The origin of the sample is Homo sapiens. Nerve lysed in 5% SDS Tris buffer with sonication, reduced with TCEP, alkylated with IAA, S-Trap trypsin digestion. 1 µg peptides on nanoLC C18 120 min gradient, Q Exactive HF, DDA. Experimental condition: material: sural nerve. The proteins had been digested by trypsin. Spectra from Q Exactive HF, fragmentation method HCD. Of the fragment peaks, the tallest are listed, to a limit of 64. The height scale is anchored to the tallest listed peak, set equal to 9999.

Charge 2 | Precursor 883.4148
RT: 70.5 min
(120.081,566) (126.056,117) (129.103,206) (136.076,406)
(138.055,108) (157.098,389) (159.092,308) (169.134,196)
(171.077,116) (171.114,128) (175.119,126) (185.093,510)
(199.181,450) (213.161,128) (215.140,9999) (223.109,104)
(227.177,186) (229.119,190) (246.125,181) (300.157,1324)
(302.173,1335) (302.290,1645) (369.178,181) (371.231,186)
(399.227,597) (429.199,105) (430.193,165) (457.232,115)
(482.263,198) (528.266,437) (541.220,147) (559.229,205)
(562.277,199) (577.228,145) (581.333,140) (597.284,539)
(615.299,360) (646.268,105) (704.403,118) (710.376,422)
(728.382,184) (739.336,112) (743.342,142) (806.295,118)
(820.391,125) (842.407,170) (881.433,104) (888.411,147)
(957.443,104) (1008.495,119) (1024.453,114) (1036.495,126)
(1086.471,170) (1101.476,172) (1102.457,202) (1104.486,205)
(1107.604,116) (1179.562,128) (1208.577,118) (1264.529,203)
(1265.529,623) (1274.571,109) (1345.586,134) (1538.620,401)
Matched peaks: [(215.140, "y2 +PV"), (302.173, "y3 +S"), (300.157, "b3 +ADL"), (399.227, "b4 +V"), (528.266, "b5 +E"), (615.299, "b6 +S"), (728.382, "b7 +L"), (888.411, "b8 +C[Carbamidomethyl]"), (1104.486, "b10 +SE"), (597.284, "b6-H2O"), (710.376, "b7-H2O"), (957.443, "b9-H2O"), (1086.471, "b10-H2O"), (1274.571, "b12-H2O"), (1345.586, "b13-H2O"), (371.231, "a4"), (157.098, "internal SP-CO"), (185.093, "internal SP"), (213.161, "internal LV"), (229.119, "internal DL"), (457.232, "internal DLVE")]
Ranking: {"ADLVESLC[Carbamidomethyl]SESTATSPV": "high, 99%"}
Modified residues: carbamidomethylation on C8
Elemental formula: C72H120N18O31S
Theoretical neutral mass: 1764.8088 Da
Organism: Homo sapiens
Observed mass: 1764.815 Da
Residues whose order the peaks leave open: A1-L3, S9-E10, S11-T14, P16-V17